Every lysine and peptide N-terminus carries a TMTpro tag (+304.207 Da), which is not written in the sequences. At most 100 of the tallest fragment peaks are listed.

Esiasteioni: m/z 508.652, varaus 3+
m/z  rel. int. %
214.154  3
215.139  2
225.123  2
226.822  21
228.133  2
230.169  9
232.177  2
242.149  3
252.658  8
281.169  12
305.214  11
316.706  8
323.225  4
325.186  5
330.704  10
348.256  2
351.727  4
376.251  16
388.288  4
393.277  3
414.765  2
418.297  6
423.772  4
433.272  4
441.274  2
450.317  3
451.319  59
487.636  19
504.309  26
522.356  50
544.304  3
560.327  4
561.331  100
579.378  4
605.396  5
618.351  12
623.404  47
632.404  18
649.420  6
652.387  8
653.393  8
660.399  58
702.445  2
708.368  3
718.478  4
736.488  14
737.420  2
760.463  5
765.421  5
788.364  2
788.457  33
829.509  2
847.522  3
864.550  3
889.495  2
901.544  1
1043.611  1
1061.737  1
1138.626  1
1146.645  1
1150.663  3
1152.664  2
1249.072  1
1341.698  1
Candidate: AQGVQLTAK
Conf.: secure
Chemical formula: C55[13C]14H120N14[15N]4O19
Cleavages seen: 8 of 8
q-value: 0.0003
Neutral mass: 1522.934 Da
Residues the ladder does not order: none
Fragment assignments: 561.331 b3, 451.319 y1, 660.399 b4, 522.356 y2, 623.404 y3, 788.457 b5, 504.309 b2, 632.404 a4, 376.251 b1, 736.488 y4, 305.214 cleaved tag, 605.396 y3-18, 760.463 a5, 423.772 y5-18(2+), 718.478 y4-18, 242.149 int(QL), 864.550 y5, 214.154 int(QL-28), 847.522 y5-17, 544.304 b3-17, 348.256 a1, 228.133 int(VQ), 215.139 int(LT), 901.544 b6

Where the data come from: Proteins were digested with trypsin. The mass spectrometer used for acquisition was Orbitrap Fusion Lumos.